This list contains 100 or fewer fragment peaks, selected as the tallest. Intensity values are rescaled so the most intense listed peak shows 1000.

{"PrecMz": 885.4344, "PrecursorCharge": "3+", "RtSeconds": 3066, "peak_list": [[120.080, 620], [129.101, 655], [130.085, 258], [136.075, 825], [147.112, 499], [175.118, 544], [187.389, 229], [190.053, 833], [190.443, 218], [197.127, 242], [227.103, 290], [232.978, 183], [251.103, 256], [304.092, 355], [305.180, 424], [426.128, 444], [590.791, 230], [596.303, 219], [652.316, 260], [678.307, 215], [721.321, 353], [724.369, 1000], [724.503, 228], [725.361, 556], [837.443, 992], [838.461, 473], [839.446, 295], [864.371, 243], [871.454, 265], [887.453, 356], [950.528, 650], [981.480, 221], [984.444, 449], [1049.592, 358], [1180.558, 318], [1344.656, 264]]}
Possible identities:
- (ac)-M(ox)NPTQKPEPVYDM(ox)VILGASGFTGK (fairly high, 90%)
Modifications: acetylation on the N-terminus, oxidation on M1 and oxidation on M13
Elemental formula: C117H184N28O38S2
Precursor error: +1.7 ppm
Intensity explained: 68%
Bonds covered: 11 of 23
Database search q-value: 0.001
Species: Arabidopsis thaliana
Ion assignments:
mz,ion
724.369,y(8)
837.443,y(9)
190.053,b(1)
136.075,imm Y
129.101,y(1)-H2O
950.528,y(10)
120.080,imm F
147.112,y(1)
984.444,b(8)
426.128,int YDM(ox)
305.180,y(3)
1049.592,y(11)
304.092,b(2)
721.321,b(12)-NH3 2+
1180.558,b(10)
227.103,int PE
130.085,y(1)-NH3
197.127,int PV
590.791,b(10) 2+
596.303,y(6)

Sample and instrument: Sampled organism(s): Arabidopsis thaliana. The study examines how Rubisco large subunit (RbcL) in Arabidopsis is processed at its N-terminus by chloroplast aminopeptidases (MetAP1C, AMPP2) and the acetyltransferase GNAT7. It asks how disrupting this pathway affects Rubisco assembly, stimulation and stability. This dataset is a quantitative proteome analysis related to AMPP2. Proteolytic enzyme: trypsin. These are HCD spectra acquired on Orbitrap Exploris 480.